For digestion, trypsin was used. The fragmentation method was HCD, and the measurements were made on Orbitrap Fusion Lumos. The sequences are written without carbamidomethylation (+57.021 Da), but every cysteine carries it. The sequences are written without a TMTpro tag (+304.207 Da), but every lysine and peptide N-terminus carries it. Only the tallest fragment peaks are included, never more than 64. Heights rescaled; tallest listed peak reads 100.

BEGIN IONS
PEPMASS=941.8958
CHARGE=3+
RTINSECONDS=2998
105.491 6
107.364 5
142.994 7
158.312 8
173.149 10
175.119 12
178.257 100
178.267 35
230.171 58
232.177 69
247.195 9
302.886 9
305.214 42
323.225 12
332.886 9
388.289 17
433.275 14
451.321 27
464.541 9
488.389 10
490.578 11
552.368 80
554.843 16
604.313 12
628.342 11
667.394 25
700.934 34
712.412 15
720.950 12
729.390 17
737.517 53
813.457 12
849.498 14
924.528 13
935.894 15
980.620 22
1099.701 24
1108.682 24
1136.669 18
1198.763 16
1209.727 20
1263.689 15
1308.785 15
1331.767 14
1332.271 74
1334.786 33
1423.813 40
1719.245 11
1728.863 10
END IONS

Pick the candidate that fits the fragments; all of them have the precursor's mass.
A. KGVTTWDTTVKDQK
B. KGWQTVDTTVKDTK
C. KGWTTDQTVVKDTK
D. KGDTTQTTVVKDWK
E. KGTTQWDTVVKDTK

Choice B, KGWQTVDTTVKDTK. b and y ions with a match: 3 for A, 16 for B, 9 for C, 2 for D and 8 for E.

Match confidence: 0.99
Peak identities: {"451.321": "y_1", "552.368": "y_2", "667.394": "y_3", "1099.701": "y_4", "1198.763": "y_5", "700.934": "y_7²⁺", "737.517": "b_1", "980.620": "b_3", "1108.682": "b_4", "554.843": "b_4²⁺", "1209.727": "b_5", "1308.785": "b_6", "1423.813": "b_7", "712.412": "b_7²⁺", "813.457": "b_9²⁺", "1136.669": "b_12²⁺", "849.498": "y_10-H2O²⁺", "935.894": "prec-H2O³⁺", "305.214": "cleaved tag"}